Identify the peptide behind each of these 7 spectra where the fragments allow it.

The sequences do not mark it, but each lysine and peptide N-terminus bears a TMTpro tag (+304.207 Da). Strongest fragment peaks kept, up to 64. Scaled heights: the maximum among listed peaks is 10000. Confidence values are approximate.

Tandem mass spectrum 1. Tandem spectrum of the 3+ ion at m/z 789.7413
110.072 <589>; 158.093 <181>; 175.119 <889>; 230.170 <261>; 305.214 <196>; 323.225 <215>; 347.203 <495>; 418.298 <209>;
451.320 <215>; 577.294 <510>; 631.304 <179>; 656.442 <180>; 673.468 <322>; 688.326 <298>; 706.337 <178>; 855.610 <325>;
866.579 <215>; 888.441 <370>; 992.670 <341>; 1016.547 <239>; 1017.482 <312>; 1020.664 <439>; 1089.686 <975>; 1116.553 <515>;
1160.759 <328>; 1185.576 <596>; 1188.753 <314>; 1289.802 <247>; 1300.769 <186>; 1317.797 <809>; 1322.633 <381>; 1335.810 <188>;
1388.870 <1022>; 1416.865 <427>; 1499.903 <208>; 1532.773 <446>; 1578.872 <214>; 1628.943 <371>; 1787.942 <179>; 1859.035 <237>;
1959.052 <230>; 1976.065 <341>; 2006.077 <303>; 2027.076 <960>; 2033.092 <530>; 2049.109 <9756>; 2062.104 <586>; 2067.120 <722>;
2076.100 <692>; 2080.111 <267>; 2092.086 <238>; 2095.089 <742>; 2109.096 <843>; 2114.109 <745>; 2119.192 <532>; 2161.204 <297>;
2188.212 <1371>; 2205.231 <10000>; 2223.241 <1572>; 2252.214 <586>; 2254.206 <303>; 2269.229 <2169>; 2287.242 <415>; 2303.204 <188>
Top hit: LVRPLHS(ph)VEVM(ox)ETETAR (confidence 99%)
Modifications: phosphorylation on S7 and oxidation on M11
Chemical formula: C92[13C]7H169N26[15N]2O34PS
Theoretical neutral mass: 2366.1990 Da
Mass error: +1.3 ppm
Bond coverage: 7 of 16
Protein: Titin (TTN, Q8WZ42)
Position in protein: 13036-13052
Order taken from the database: V2-R3, P4-H6, S7-M11, T13-E14, T15-A16
Identified fragments: 110.072 is imm(H) | 158.093 is y1-NH3 | 175.119 is y1 | 305.214 is whole tag | 347.203 is y3 | 418.298 is b1 | 577.294 is y5 | 656.442 is b3-NH3 | 673.468 is b3 | 688.326 is y6-H2O | 706.337 is y6 | 866.579 is b5-NH3 | 888.441 is y8-CH4SO | 992.670 is a6 | 1017.482 is y9-CH4SO | 1020.664 is b6 | 1089.686 is b7-H3PO4 | 1116.553 is y10-CH4SO | 1188.753 is b8-H3PO4 | 1317.797 is b9-H3PO4 | 1416.865 is b10-H3PO4

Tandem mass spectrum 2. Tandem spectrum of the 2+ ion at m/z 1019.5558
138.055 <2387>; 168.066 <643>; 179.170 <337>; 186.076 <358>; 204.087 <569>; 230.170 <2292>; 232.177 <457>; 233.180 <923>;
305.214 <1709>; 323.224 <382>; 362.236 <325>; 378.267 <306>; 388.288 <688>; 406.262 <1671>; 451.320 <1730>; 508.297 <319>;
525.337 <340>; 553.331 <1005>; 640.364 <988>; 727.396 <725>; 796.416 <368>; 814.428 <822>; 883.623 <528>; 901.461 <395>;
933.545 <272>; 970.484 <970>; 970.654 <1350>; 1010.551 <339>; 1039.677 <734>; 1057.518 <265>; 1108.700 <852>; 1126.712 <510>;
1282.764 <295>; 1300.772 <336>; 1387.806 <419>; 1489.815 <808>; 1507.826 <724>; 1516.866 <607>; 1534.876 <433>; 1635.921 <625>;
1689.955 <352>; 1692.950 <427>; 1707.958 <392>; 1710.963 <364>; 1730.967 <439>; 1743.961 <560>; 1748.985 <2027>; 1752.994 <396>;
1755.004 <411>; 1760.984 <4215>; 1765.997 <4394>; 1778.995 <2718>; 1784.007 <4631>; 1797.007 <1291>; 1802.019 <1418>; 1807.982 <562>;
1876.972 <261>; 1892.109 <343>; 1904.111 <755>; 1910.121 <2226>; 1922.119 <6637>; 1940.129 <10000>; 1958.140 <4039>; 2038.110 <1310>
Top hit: TFSSSSS(ph)SKK (confidence 95%)
Modifications: phosphorylation on S7
Chemical formula: C67[13C]21H148N15[15N]6O30P
Theoretical neutral mass: 2037.0965 Da
Mass error: +0.3 ppm
Bond coverage: 9 of 9
Protein: Smoothelin (SMTN, P53814)
Position in protein: 708-717
Order taken from the database: none
Identified fragments: 305.214 is whole tag | 378.267 is a1 | 406.262 is b1 | 451.320 is y1 | 525.337 is a2 | 553.331 is b2 | 640.364 is b3 | 727.396 is b4 | 796.416 is b5-H2O | 814.428 is b5 | 883.623 is y2 | 901.461 is b6 | 970.484 is b7-H3PO4 | 970.654 is y3 | 1010.551 is p-H2O++ | 1039.677 is y4-H3PO4 | 1057.518 is b8-H3PO4 | 1126.712 is y5-H3PO4 | 1300.772 is y7-H3PO4 | 1387.806 is y8-H3PO4 | 1489.815 is b9-H3PO4 | 1534.876 is y9-H3PO4 | 2038.110 is p

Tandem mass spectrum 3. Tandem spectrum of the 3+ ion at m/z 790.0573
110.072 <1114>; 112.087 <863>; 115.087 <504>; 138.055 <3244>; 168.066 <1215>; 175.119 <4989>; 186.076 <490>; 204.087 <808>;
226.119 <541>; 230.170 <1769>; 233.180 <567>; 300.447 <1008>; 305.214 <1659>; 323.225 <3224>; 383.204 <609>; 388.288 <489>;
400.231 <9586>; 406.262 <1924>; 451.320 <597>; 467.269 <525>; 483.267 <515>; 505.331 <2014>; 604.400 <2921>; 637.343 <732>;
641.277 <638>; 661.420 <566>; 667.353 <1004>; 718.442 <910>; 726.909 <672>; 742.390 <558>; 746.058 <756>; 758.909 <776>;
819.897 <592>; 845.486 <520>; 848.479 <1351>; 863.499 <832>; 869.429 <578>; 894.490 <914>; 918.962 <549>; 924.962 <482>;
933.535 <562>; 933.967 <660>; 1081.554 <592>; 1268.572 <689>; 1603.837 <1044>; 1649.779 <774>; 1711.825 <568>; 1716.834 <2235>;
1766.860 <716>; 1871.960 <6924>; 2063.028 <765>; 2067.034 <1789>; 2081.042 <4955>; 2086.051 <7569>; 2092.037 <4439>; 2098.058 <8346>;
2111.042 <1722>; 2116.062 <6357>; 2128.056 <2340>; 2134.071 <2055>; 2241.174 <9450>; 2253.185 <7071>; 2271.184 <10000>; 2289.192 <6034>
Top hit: TVVGGGSAAGEGEARPST(ph)PQR (confidence 90%); alternatively TVVGGGSAAGEGEARPS(ph)TPQR (confidence 5%)
The fragments leave the site open.
Modifications: phosphorylation on T18
Chemical formula: C88[13C]7H160N29[15N]2O37P
Theoretical neutral mass: 2367.1505 Da
Mass error: -0.2 ppm
Bond coverage: 9 of 20
Protein: XK-related protein 4 (XKR4, Q5GH76)
Position in protein: 194-214
Order taken from the database: G6-A8, A9-R15, P16-T18, P19-Q20
Identified fragments under the best match: 112.087 is imm(R-NH3) | 175.119 is y1 | 305.214 is whole tag | 383.204 is y3-NH3 | 400.231 is y3 | 406.262 is b1 | 483.267 is y4-H3PO4 | 505.331 is b2 | 604.400 is b3 | 661.420 is b4 | 667.353 is y6-H3PO4 | 718.442 is b5 | 894.490 is y8-H3PO4 | 933.535 is b8 | 1603.837 is b15

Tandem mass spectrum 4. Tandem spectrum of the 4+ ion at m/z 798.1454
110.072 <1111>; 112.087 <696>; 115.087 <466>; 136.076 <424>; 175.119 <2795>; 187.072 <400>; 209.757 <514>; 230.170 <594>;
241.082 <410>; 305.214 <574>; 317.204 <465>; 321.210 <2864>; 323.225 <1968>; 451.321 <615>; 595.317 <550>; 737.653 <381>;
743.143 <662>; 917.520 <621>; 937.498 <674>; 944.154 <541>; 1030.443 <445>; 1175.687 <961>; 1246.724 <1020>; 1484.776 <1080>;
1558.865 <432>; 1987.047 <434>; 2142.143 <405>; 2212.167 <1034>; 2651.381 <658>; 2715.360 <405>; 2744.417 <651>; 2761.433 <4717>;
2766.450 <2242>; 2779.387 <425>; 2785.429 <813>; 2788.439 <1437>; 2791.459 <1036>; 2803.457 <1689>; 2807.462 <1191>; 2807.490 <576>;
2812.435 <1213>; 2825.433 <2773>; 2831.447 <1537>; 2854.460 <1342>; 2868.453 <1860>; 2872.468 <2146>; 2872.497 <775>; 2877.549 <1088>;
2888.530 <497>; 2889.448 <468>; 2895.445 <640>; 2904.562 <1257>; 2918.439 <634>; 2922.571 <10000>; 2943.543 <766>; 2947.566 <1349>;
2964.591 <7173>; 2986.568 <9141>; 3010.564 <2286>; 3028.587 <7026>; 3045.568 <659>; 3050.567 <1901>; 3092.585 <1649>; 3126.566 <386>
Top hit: TARPFGIQAPGGTSQM(ox)ERS(ph)PM(ox)LERR (confidence 45%); alternatively TARPFGIQAPGGTS(ph)QM(ox)ERSPM(ox)LERR (confidence 15%)
The fragments leave the site open.
Identified fragments under the best match: 112.087 is imm(R-NH3) | 175.119 is y1 | 305.214 is whole tag | 317.204 is b3++ | 917.520 is b6-NH3 | 1175.687 is b8 | 1246.724 is b9 | 1558.865 is b13 | 2142.143 is b18-CH4SO

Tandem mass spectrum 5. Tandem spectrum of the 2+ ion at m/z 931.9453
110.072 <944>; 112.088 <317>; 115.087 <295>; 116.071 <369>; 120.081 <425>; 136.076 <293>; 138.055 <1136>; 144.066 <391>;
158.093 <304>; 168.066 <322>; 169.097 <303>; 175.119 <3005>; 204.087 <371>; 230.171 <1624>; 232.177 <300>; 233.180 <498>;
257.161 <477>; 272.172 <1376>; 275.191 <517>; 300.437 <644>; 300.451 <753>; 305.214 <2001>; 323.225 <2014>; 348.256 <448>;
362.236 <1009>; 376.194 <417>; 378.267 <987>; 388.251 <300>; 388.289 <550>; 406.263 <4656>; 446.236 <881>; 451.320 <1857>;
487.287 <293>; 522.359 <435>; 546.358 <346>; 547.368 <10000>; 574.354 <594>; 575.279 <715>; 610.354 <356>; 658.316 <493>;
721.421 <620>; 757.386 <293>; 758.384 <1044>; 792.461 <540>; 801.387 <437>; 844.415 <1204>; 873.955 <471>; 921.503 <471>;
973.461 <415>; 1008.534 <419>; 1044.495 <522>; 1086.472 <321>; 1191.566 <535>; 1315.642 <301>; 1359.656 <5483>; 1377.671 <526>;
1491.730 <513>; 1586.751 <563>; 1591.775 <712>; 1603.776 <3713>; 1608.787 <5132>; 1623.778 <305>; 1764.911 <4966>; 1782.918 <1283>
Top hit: TPAFAESVT(ph)EGDVR (confidence 99%)
Modifications: phosphorylation on T9
Chemical formula: C71[13C]7H125N18[15N]2O30P
Theoretical neutral mass: 1861.8784 Da
Mass error: -1.2 ppm
Bond coverage: 9 of 13
Protein: Dihydrolipoyllysine-residue succinyltransferase component of 2-oxoglutarate dehydrogenase complex, mitochondrial (DLST, P36957)
Position in protein: 75-88
Order taken from the database: P2-A3, V8-T9, G11-V13
Identified fragments: 112.088 is imm(R-NH3) | 120.081 is imm(F) | 158.093 is y1-NH3 | 175.119 is y1 | 257.161 is y2-NH3 | 305.214 is whole tag | 378.267 is a1 | 406.263 is b1 | 446.236 is y4 | 546.358 is a3 | 574.354 is b3 | 575.279 is y5 | 658.316 is y6-H3PO4 | 721.421 is b4 | 757.386 is y7-H3PO4 | 792.461 is b5 | 844.415 is y8-H3PO4 | 921.503 is b6 | 973.461 is y9-H3PO4 | 1008.534 is b7 | 1044.495 is y10-H3PO4 | 1191.566 is y11-H3PO4 | 1359.656 is y13-H3PO4 | 1491.730 is b12-H3PO4

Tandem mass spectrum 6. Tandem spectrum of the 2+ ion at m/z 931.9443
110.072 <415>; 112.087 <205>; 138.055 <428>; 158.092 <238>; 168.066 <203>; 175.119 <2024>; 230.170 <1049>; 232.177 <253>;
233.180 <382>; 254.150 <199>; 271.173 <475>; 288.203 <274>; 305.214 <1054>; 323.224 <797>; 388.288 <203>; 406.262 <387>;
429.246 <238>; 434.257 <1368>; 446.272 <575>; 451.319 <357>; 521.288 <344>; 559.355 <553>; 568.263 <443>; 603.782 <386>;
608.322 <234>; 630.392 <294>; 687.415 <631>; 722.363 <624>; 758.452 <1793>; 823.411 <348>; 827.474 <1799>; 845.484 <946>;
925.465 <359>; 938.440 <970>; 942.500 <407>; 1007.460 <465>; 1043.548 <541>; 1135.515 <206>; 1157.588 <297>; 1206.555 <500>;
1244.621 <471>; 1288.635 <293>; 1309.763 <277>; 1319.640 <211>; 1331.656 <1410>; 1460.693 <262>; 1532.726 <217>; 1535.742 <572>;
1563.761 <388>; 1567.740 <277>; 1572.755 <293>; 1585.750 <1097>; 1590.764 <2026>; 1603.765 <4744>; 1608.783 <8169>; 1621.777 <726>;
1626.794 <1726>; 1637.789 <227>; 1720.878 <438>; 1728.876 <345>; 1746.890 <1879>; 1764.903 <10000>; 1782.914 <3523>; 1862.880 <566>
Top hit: ESSNTDS(ph)AGALGTLR (confidence 99%)
Modifications: phosphorylation on S7
Chemical formula: C66[13C]7H125N20[15N]2O32P
Theoretical neutral mass: 1861.8743 Da
Mass error: -0.2 ppm
Bond coverage: 13 of 14
Protein: Nitric oxide synthase 3 (NOS3, P29474)
Position in protein: 632-646
Order taken from the database: G12-T13
Identified fragments: 112.087 is imm(R-NH3) | 158.092 is y1-NH3 | 175.119 is y1 | 271.173 is y2-NH3 | 288.203 is y2 | 305.214 is whole tag | 406.262 is a1 | 429.246 is y4-NH3 | 434.257 is b1 | 446.272 is y4 | 521.288 is b2 | 559.355 is y5 | 608.322 is b3 | 630.392 is y6 | 687.415 is y7 | 722.363 is b4 | 758.452 is y8 | 823.411 is b5 | 827.474 is y9-H3PO4 | 938.440 is b6 | 942.500 is y10-H3PO4 | 1007.460 is b7-H3PO4 | 1043.548 is y11-H3PO4 | 1135.515 is b9-H3PO4 | 1157.588 is y12-H3PO4 | 1206.555 is b10-H3PO4 | 1244.621 is y13-H3PO4 | 1319.640 is b11-H3PO4 | 1331.656 is y14-H3PO4 | 1862.880 is p

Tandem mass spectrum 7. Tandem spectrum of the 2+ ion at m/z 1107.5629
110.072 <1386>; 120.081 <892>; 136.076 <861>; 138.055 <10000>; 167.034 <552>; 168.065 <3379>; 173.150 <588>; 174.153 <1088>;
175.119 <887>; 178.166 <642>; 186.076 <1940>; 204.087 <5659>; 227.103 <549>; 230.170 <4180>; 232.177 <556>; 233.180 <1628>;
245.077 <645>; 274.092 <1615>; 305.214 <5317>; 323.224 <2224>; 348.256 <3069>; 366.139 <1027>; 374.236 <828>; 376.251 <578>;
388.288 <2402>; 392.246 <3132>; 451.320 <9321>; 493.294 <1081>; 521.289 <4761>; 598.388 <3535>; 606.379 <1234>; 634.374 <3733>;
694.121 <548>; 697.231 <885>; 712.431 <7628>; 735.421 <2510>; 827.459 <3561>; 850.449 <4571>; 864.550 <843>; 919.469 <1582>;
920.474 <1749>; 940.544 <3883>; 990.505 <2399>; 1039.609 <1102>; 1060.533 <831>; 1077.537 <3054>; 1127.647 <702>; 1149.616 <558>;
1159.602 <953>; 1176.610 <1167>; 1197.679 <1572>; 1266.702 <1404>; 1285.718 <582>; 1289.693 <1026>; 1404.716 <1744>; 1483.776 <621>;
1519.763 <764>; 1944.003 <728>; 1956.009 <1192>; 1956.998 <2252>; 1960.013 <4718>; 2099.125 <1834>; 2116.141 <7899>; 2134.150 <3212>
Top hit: SELTDS(ph)ASVLDNFK (confidence 95%)
Modifications: phosphorylation on S6
Chemical formula: C81[13C]14H155N18[15N]4O35P
Theoretical neutral mass: 2213.1114 Da
Mass error: -0.1 ppm
Bond coverage: 12 of 13
Protein: Striatin (STRN, O43815)
Position in protein: 222-235
Order taken from the database: A7-S8
Identified fragments: 120.081 is imm(F) | 305.214 is whole tag | 392.246 is b1 | 451.320 is y1 | 493.294 is a2 | 521.289 is b2 | 598.388 is y2 | 606.379 is a3 | 634.374 is b3 | 712.431 is y3 | 735.421 is b4 | 827.459 is y4 | 850.449 is b5 | 919.469 is b6-H3PO4 | 920.474 is b6-H3PO4 iso1 | 940.544 is y5 | 990.505 is b7-H3PO4 | 1039.609 is y6 | 1077.537 is b8-H3PO4 | 1176.610 is b9-H3PO4 | 1197.679 is y8 | 1266.702 is y9-H3PO4 | 1289.693 is b10-H3PO4 | 1404.716 is b11-H3PO4

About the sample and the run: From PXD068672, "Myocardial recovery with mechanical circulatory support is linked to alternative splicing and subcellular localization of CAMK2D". The sample was prepared from Homo sapiens. The study looks for molecular signatures of myocardial recovery after left ventricular assist device (LVAD) support in heart failure. Paired pre- and post-LVAD left ventricular samples from responders and non-responders, plus non-failing control hearts, were profiled by TMTpro quantitative proteomics and phosphoproteomics. SP3 digestion with Lys-C/trypsin, serial TiO2 then Fe-NTA phosphopeptide enrichment, TMTpro labelling, high-pH reversed-phase fractionation into 12 fractions, nanoLC C18 on Q Exactive HF-X, MS2 by HCD. Peptides were produced with trypsin as the protease. Instrument | Q Exactive HF-X. Multiply charged fragments may be listed at their singly charged m/z, since the data were charge-deconvoluted.